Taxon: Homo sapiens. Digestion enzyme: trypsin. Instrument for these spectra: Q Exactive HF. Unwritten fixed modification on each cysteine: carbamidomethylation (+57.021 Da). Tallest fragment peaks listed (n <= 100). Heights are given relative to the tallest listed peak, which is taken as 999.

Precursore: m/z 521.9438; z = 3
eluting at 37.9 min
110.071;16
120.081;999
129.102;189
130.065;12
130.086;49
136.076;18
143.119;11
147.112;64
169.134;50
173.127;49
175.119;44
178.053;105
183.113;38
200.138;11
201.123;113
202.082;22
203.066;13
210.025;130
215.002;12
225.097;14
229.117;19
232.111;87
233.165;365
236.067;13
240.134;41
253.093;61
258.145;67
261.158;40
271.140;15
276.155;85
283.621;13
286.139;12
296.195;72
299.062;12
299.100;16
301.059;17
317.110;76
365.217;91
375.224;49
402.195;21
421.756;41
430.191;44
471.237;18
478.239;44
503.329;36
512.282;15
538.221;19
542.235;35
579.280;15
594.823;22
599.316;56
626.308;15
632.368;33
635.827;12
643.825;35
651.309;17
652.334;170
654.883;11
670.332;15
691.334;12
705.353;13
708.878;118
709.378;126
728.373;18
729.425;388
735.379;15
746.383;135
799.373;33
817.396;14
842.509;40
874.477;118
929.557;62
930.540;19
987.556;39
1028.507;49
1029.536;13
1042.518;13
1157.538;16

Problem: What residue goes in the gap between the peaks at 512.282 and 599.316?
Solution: The distance between the peaks is 87.034, which fits the residue mass of serine (S), 87.032.

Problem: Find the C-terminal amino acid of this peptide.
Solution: Lysine (K).

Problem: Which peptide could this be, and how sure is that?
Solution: FLDSNIKFSHVEK (prob. 99%)

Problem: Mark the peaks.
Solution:
imm H: 110.071
imm F: 120.081
y1-H2O: 129.102
y1-NH3: 130.086
y1: 147.112
int(LD-CO): 201.123
int(SN): 202.082
int(DS): 203.066
int(SH): 225.097
int(LD): 229.117
a2: 233.165
y2-H2O: 258.145
b2: 261.158
y2: 276.155
int(DSN-H2O): 299.100
int(DSN): 317.110
y3: 375.224
int(LDSN): 430.191
int(FSHV): 471.237
y4: 512.282
y10++: 594.823
y5: 599.316
b11-H2O++: 635.827
y11-NH3++: 643.825
y11++: 652.334
y12++: 708.878
y12++ isotope: 709.378
y6-H2O: 728.373
y6: 746.383
y7: 874.477
y8: 987.556

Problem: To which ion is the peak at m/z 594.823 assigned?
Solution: That's y10++ at m/z 594.823, in other words the last 10 residues (SNIKFSHVEK), charge 2+.

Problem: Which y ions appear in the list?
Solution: y1, y2, y3, y4, y5, y6, y7, y8, y10, y11 and y12.